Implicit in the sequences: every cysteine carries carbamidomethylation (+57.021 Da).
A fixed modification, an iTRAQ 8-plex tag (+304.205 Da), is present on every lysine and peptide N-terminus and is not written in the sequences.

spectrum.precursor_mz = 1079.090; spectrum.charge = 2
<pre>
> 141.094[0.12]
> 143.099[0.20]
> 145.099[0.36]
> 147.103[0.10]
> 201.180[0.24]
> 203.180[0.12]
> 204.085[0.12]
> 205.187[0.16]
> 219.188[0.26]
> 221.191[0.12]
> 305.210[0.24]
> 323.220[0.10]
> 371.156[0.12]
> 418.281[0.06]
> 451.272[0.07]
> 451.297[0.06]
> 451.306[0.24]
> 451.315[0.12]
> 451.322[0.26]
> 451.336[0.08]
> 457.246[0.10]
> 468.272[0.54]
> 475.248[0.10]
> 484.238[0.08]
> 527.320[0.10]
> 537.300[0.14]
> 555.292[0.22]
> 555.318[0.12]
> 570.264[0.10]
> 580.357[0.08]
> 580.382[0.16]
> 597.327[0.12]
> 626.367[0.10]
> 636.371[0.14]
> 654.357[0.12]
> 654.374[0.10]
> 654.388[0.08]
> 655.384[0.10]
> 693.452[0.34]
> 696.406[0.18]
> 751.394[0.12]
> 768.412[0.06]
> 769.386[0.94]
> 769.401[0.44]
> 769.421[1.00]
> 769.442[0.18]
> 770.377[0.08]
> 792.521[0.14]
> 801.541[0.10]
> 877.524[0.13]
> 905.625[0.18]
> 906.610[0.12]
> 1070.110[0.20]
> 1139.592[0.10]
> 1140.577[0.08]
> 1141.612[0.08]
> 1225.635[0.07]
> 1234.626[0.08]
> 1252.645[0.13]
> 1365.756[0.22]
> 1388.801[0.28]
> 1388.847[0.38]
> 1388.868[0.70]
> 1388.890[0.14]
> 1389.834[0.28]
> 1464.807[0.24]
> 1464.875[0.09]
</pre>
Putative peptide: YSVDPSGEILVLEK
P(correct): 0.99
Formula: C84[13C]14H161N21[15N]2O30
Order not shown by the fragments: P5-I9
Peaks accounted for: {"468.272": "b1", "769.401": "b4", "1388.847": "y10", "693.452": "y3", "1464.807": "b11", "1365.756": "b10", "1070.110": "prec-H2O 2+", "537.300": "b2-H2O", "636.371": "b3-H2O", "792.521": "y4", "1252.645": "b9", "751.394": "b4-H2O", "451.315": "y1", "555.318": "b2", "371.156": "internal PSGE", "597.327": "internal PSGEIL", "527.320": "a2", "654.374": "b3", "580.357": "y2", "1234.626": "b9-H2O"}

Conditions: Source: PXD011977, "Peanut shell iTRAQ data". Sample from Arachis hypogaea. Conditions of this sample: run type: fraction series; material: shell; extract: high-pH reversed-phase peptide fraction; itraq channels: mixed treatment conditions. Proteins were cut into peptides with trypsin. Instrument of acquisition: TripleTOF 5600.